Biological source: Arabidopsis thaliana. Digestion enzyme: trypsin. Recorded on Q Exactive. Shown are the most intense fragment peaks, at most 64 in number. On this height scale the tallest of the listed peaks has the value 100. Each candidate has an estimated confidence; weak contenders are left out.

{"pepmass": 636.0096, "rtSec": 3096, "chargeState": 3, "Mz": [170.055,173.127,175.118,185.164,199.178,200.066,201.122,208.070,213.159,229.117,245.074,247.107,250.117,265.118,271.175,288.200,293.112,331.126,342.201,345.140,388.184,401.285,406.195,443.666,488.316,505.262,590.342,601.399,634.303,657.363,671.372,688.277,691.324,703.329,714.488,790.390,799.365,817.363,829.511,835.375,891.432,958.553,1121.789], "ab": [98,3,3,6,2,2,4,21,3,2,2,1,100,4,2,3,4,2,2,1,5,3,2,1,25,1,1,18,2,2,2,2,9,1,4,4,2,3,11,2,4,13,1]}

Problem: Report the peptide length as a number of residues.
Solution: Residues: 16.

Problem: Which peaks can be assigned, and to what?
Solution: 488.316 = y4, 601.399 = y5, 958.553 = y8, 829.511 = y7, 388.184 = b3-H2O, 293.112 = b2, 265.118 = a2, 714.488 = y6, 401.285 = y3, 288.200 = y2, 175.118 = y1, 817.363 = b7-H2O, 835.375 = b7, 406.195 = b3, 342.201 = int LVE, 634.303 = b5, 271.175 = y2-NH3, 331.126 = int ENS, 505.262 = b4

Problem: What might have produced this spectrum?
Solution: EYLVENSLEDLISILR
How sure: 99%

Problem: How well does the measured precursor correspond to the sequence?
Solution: m/z (calc) = 636.0104; error = -1.3 ppm.